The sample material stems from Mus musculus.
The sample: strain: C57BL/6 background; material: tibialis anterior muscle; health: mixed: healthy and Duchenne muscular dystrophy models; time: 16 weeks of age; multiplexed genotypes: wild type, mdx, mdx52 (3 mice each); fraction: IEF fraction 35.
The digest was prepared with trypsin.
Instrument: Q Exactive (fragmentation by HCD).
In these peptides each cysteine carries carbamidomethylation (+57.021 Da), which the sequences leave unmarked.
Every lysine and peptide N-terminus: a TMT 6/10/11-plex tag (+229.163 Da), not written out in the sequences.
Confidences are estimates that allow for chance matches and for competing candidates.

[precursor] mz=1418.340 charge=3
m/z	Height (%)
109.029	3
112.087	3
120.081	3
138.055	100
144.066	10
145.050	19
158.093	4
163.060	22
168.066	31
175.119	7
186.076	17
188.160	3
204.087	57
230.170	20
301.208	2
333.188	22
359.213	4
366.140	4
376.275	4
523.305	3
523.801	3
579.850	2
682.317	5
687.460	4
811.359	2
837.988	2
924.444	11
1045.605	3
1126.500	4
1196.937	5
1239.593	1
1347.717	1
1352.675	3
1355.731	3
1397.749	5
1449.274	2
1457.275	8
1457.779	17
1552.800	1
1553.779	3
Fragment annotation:
175.119  y1
333.188  y3
682.317  y6
811.359  y7
924.444  y8
1126.500  y10
1239.593  y11
1352.675  y12
1552.800  y14
359.213  b1
1045.605  b5
523.305  b5^2
579.850  b6^2
158.093  y1-NH3
138.055  ox HexNAc fragment
144.066  ox HexNAc fragment
168.066  ox HexNAc-2H2O
186.076  ox HexNAc-H2O
204.087  ox HexNAc
366.140  ox HexHexNAc
1355.731  Y0^2
1457.275  Y1^2
112.087  imm R-NH3
120.081  imm F
230.170  intact tag
1457.779  Y1^2 13C
Rank 1: EKTNN(HexNAc2Hex7)ISILLSDLEFSDTGR as its M+2 isotope
Confidence: 90%
Mods: an N-glycan of composition HexNAc2Hex7 on N5
Elemental formula: C170[13C]8H294N30[15N]2O85
Matched intensity: 82%
Cleavages seen: 11 of 19
Taxon: Mus musculus
Measured neutral mass: 4251.998 Da (M+2 peak)
Residues the ladder does not order: K2-N5, S7-I8, S11-D12, F15-D17, T18-G19